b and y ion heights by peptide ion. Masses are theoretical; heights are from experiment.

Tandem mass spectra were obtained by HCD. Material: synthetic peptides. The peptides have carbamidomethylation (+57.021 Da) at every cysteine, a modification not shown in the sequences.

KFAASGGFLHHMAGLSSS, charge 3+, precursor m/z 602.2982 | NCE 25
[106.050, 24] y1
[193.082, 52] y2
[276.171, 4] b2
[280.114, 17] y3
[347.208, 3] b3
[393.198, 2] y4
[418.245, 2] b4
[450.219, 3] y5
[505.277, 2] b5
[508.769, 3] b10 2+
[521.257, 2] y6
[577.299, 8] b11 2+
[619.320, 2] b7
[642.819, 12] b12 2+
[678.338, 19] b13 2+
[694.325, 3] y14 2+
[706.848, 50] b14 2+
[729.843, 3] y15 2+
[763.390, 100] b15 2+
[765.362, 12] y16 2+
[766.388, 4] b8
[806.906, 78] b16 2+
[838.896, 20] y17 2+
[850.422, 21] b17 2+
[879.472, 2] b9
[926.415, 2] y9
[1016.531, 3] b10

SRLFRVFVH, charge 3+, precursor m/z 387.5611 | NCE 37
[156.077, 100] y1
[244.140, 12] b2
[255.145, 7] y2
[330.701, 60] b5 2+
[357.224, 9] b3
[380.235, 15] b6 2+
[402.214, 2] y3
[402.729, 1] y6 2+
[453.769, 18] b7 2+
[459.271, 2] y7 2+
[503.303, 4] b8 2+
[504.293, 7] b4
[759.462, 1] b6
[906.531, 3] b7

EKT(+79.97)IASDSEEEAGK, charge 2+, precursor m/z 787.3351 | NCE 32
[147.113, 14] y1
[204.134, 15] y2
[258.145, 40] b2
[275.171, 29] y3
[404.214, 12] y4
[439.159, 4] b3
[533.257, 11] y5
[623.280, 4] b5
[662.299, 3] y6
[749.331, 22] y7
[825.339, 3] b7
[864.358, 14] y8
[951.390, 57] y9
[1022.427, 100] y10
[1135.511, 36] y11